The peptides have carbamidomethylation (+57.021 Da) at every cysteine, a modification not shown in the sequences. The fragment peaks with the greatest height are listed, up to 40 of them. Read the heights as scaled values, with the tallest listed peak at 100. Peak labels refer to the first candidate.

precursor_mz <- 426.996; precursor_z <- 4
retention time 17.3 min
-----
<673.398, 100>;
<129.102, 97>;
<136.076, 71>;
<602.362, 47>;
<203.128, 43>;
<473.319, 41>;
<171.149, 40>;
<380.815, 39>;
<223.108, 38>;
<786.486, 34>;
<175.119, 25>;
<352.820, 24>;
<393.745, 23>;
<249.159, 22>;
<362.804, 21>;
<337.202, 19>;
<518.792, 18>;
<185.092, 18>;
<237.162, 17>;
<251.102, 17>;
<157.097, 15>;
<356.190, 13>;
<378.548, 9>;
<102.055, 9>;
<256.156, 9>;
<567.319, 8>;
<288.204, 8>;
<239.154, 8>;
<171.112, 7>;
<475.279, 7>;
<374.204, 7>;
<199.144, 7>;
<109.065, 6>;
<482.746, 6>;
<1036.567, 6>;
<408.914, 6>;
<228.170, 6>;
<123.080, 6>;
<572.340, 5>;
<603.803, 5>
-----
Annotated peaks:
175.119,y1 +R
288.204,y2 +I
473.319,y4 +GK
237.162,y4^2
602.362,y5 +E
673.398,y6 +A
337.202,y6^2
786.486,y7 +L
393.745,y7^2
475.279,y8^2 +Y
518.792,y9^2 +S
567.319,y10^2 +P
378.548,y10^3
199.144,b2 +VV
572.340,b6
171.149,a2
157.097,int. SP-CO
185.092,int. SP
223.108,int. SY-CO
228.170,int. VK
251.102,int. SY
374.204,int. KASS
102.055,immonium E
136.076,immonium Y
Plausible peptides:
- VVKASSPSYLAEGKIR (prob. 99%)
Matched intensity: 65%
Protein's organism: Homo sapiens
Stretches of unproven order: K3-S6, G13-K14

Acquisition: Source organism: Homo sapiens. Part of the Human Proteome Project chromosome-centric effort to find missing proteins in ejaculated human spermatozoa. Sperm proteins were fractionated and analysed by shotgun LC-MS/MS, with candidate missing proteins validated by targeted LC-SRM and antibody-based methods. Experimental condition: material: ejaculated spermatozoa. Cleavage enzyme: trypsin. Fragment ions were generated by HCD.